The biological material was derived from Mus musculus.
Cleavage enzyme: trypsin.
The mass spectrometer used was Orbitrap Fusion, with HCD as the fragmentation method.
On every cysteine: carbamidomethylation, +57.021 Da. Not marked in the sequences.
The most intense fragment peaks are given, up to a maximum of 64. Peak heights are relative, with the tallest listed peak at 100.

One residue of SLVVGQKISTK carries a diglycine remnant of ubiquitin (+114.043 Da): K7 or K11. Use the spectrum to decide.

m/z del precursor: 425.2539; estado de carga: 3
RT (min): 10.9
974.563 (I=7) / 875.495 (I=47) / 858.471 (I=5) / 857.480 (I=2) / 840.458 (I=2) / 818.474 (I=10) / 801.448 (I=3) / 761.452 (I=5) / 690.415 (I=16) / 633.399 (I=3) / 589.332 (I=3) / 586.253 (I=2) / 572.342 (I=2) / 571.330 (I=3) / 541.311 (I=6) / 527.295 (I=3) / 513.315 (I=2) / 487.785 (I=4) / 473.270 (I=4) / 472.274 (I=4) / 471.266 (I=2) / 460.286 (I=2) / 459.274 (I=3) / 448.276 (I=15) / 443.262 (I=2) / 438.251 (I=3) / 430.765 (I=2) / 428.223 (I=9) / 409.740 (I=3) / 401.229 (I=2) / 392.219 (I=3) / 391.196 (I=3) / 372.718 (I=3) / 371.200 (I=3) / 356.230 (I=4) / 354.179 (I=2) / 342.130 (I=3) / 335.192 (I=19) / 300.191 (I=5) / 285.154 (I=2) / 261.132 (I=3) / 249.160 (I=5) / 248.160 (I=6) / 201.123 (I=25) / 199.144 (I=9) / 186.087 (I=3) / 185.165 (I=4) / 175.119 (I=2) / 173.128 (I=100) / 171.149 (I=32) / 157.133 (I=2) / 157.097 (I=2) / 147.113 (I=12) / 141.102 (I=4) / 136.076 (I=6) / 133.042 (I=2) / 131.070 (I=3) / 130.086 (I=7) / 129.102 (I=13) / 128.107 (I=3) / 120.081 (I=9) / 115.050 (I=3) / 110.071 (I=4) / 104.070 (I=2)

The location is K7: SLVVGQK(gg)ISTK. Placement on K7 fits y(1) at 147.113, y(3) at 335.192 and y(4) at 448.276; placement on K11 does not.

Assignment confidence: 99%
Fragment assignments: 147.11 is y(1) +K; 248.16 is y(2) +T; 335.19 is y(3) +S; 448.28 is y(4) +I; 690.42 is y(5) +K(gg); 818.47 is y(6) +Q; 409.74 is y(6)(2+); 875.50 is y(7) +G; 438.25 is y(7)(2+); 974.56 is y(8) +V; 487.79 is y(8)(2+); 201.12 is b(2) +SL; 300.19 is b(3) +V; 129.10 is y(1)-H2O; 130.09 is y(1)-NH3; 801.45 is y(6)-NH3; 401.23 is y(6)-NH3(2+); 857.48 is y(7)-H2O; 858.47 is y(7)-NH3; 173.13 is a(2); 157.10 is int. VG; 171.15 is int. VV-CO; 186.09 is int. GQ; 199.14 is int. VV; 285.15 is int. VGQ; 356.23 is int. K(gg)I; 428.22 is int. GQK(gg); 443.26 is int. K(gg)IS; 527.30 is int. VGQK(gg); 541.31 is int. GQK(gg)I